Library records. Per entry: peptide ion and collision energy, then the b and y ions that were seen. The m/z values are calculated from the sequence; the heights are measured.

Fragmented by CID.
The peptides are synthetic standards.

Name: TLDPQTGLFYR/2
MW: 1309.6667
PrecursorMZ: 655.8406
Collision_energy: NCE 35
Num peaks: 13
330.1660 20 b3+
338.1823 30 y2+
442.7349 20 y7++
485.2507 70 y3+
491.2613 999 y8++
555.2773 10 b5+
598.3348 20 y4+
756.4039 70 y6+
826.4305 30 b8+
884.4625 20 y7+
973.4989 20 b9+
981.5153 370 y8+
1136.5623 20 b10+

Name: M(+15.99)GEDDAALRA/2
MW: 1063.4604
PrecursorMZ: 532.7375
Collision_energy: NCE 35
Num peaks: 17
205.0641 110 b2+
246.1561 180 y2+
334.1067 170 b3+
359.2401 210 y3+
430.2773 270 y4+
449.1337 100 b4+
459.2198 10 y9++
488.2137 549 b9++
501.3144 999 y5+
564.1606 90 b5+
616.3413 180 y6+
635.1978 40 b6+
706.2349 50 b7+
731.3682 430 y7+
819.3189 80 b8+
860.4108 90 y8+
917.4323 60 y9+

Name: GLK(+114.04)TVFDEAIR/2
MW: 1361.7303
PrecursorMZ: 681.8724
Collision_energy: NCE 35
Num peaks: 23
288.2030 50 y2+
359.2401 80 y3+
413.2507 450 b3+
425.2269 30 y7++
438.2347 10 b7++
488.2827 110 y4+
502.7560 10 b8++
514.2984 130 b4+
538.2745 10 b9++
594.8166 10 b10++
596.8196 999 y9++
603.3097 200 y5+
613.3668 220 b5+
653.3617 200 y10++
750.3781 529 y6+
760.4352 110 b6+
849.4465 300 y7+
875.4622 70 b7+
950.4942 729 y8+
1004.5048 40 b8+
1075.5419 50 b9+
1188.6259 80 b10+
1192.6321 20 y9+

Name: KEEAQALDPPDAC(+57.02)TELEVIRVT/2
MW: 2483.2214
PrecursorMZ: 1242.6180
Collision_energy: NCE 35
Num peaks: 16
587.3875 10 y5+
657.3203 10 b6+
770.4043 30 b7+
829.5142 10 y7+
885.4312 719 b8+
1133.5547 10 b20++
1178.5704 10 y21++
1183.0889 70 b21++
1194.5637 50 b11+
1219.6351 20 y10+
1290.6722 90 y11+
1405.6991 50 y12+
1502.7520 20 y13+
1599.8047 999 y14+
1714.8317 40 y15+
1898.9528 10 y17+

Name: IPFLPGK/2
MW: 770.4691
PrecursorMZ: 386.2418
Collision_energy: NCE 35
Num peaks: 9
211.1441 60 b2+
281.1734 20 y5++
301.1870 40 y3+
329.6998 999 y6++
358.2125 20 b3+
414.2711 20 y4+
471.2966 10 b4+
561.3395 190 y5+
658.3923 200 y6+

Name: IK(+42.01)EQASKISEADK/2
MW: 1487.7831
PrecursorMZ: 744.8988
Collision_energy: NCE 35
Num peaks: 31
262.1397 50 y2+
284.1969 280 b2+
333.1768 150 y3+
395.7189 40 y7++
413.2395 260 b3+
414.2347 30 b7++
462.2195 80 y4+
470.7767 30 b8++
474.7535 30 y9++
514.2928 20 b9++
538.7828 50 y10++
541.2980 60 b4+
549.2515 480 y5+
603.3041 110 y11++
612.3351 420 b5+
614.3326 50 b11++
662.3356 400 y6+
671.8461 140 b12++
688.3568 669 y12++
699.3672 160 b6+
790.4305 140 y7+
827.4622 150 b7+
877.4625 559 y8+
940.5462 380 b8+
948.4996 410 y9+
1027.5782 100 b9+
1076.5582 370 y10+
1156.6208 240 b10+
1205.6008 999 y11+
1227.6580 120 b11+
1342.6849 330 b12+

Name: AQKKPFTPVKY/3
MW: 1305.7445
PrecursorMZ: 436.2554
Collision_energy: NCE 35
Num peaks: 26
182.0812 310 y1+
200.1030 240 b2+
228.6501 20 b4++
253.6523 200 y4++
304.1761 40 y5++
310.1761 180 y2+
328.1979 40 b3+
350.7107 40 b6++
401.2345 250 b7++
409.2445 70 y3+
426.2367 50 y7++
449.7609 10 b8++
456.2929 70 b4+
490.2842 180 y8++
499.2951 250 b9++
506.2973 609 y4+
554.3317 729 y9++
563.3426 999 b10++
607.3450 130 y5+
618.3610 30 y10++
700.4141 30 b6+
754.4134 20 y6+
801.4617 90 b7+
851.4662 120 y7+
979.5612 30 y8+
997.5829 80 b9+

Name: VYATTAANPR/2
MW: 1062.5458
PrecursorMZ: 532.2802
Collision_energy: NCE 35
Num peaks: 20
175.1190 100 y1+
263.1390 380 b2+
272.1717 330 y2+
315.1719 30 y6++
334.1761 180 b3+
365.6957 10 y7++
386.2146 320 y3+
401.2143 100 y8++
435.2238 180 b4+
457.2518 569 y4+
482.7460 70 y9++
528.2889 50 y5+
607.3086 240 b6+
629.3365 430 y6+
678.3457 130 b7+
730.3842 450 y7+
792.3887 180 b8+
801.4213 999 y8+
889.4414 80 b9+
964.4847 30 y9+

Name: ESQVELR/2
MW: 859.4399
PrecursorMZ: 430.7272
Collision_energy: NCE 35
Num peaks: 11
175.1190 150 y1+
217.0819 10 b2+
288.2030 500 y2+
322.6899 80 y5++
345.1405 20 b3+
417.2456 999 y3+
444.2089 10 b4+
516.3140 320 y4+
573.2515 20 b5+
644.3726 50 y5+
686.3356 10 b6+

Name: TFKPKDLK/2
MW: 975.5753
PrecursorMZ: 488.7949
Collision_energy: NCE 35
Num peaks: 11
147.1128 180 y1+
260.1969 460 y2+
300.6894 30 y5++
301.6867 30 b5++
359.2001 120 b6++
375.2238 10 y3+
415.7422 889 b7++
474.2711 10 b4+
600.3715 20 y5+
717.3930 440 b6+
830.4771 999 b7+

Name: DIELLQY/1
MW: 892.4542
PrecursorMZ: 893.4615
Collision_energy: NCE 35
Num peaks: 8
310.1397 30 y2+
358.1609 180 b3+
423.2238 70 y3+
471.2449 559 b4+
536.3079 50 y4+
584.3290 999 b5+
665.3505 50 y5+
712.3876 569 b6+

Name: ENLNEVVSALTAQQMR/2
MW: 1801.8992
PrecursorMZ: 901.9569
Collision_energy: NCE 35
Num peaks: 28
306.1594 60 y2+
357.1768 20 b3+
434.2180 190 y3+
562.2766 589 y4+
600.2624 70 b5+
633.3137 480 y5+
699.3308 130 b6+
723.8721 30 y13++
734.3614 889 y6+
780.4141 150 y14++
798.3992 190 b7+
837.4356 20 y15++
847.4454 480 y7+
885.4312 130 b8+
918.4825 260 y8+
956.4683 120 b9+
1005.5146 999 y9+
1069.5524 380 b10+
1104.5830 519 y10+
1170.6001 150 b11+
1203.6514 230 y11+
1241.6372 180 b12+
1332.6940 70 y12+
1369.6958 120 b13+
1446.7369 70 y13+
1497.7544 60 b14+
1559.8210 10 y14+
1628.7948 80 b15+

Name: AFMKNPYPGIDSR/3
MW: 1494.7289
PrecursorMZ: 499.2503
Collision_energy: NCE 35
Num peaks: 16
219.1128 29 b2+
262.1510 43 y2+
322.6718 500 y6++
345.1756 43 b6++
377.1779 14 y3+
426.7073 485 b7++
475.2336 43 b8++
490.2620 57 y4+
547.2834 43 y5+
573.7988 29 y10++
592.2912 29 b5+
617.7999 14 b11++
639.3190 157 y11++
644.3362 999 y6+
689.3439 71 b6+
852.4073 185 b7+

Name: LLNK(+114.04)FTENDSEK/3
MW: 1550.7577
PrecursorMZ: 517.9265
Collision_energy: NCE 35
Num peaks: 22
227.1754 110 b2+
341.2183 20 b3+
361.1536 10 y6++
363.1874 40 y3+
365.7159 20 b5++
411.6774 100 y7++
416.2398 80 b6++
478.2144 30 y4+
480.7611 50 b7++
485.2116 70 y8++
583.3562 40 b4+
592.2573 130 y5+
595.2960 20 b9++
606.2806 60 y9++
663.3021 999 y10++
703.3333 30 b11++
719.8441 120 y11++
721.2999 150 y6+
730.4246 50 b5+
822.3476 100 y7+
831.4723 20 b6+
969.4160 20 y8+